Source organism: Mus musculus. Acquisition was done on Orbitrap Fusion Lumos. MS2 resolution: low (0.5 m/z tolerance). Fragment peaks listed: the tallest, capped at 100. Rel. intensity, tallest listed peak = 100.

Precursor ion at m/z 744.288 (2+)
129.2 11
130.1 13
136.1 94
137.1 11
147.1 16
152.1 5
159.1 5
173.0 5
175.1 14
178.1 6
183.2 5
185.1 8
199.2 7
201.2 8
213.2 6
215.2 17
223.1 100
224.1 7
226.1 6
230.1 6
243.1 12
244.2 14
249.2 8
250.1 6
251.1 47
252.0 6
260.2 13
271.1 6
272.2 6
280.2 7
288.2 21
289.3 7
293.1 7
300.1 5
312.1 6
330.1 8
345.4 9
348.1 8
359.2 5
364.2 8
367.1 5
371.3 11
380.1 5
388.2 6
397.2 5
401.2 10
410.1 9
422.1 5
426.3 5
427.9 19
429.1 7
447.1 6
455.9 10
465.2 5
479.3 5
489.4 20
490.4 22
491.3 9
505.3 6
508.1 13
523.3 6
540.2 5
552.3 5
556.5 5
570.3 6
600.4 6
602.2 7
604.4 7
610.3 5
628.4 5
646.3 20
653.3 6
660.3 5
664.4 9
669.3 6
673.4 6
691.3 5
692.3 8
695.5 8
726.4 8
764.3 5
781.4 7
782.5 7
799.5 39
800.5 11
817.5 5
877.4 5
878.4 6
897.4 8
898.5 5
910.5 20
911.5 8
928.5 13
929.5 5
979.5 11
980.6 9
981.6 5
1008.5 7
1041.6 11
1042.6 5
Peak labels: 129.2 is y1-H2O+, 130.1 is y1-NH3+, 136.1 is imm(Y), 147.1 is y1+, 223.1 is a2+, 243.1 is y2-NH3+, 251.1 is b2+, 260.2 is y2+, 364.2 is b3+, 371.3 is y3-NH3+, 388.2 is y3+, 465.2 is a4+, 489.4 is y4+, 604.4 is y5+, 673.4 is y6-H3PO4+, 695.5 is parent-H3PO4++, 897.4 is y8-H3PO4+, 898.5 is y8-H3PO4+ M+1
Putative peptide: SYLEGS(+79.97)S(+79.97)DTQLK
How sure: highly likely, 95%
Share of listed intensity explained: 36%
Bonds covered: 7 of 11
Taxon: Mus musculus
Neutral mass: 1486.561 Da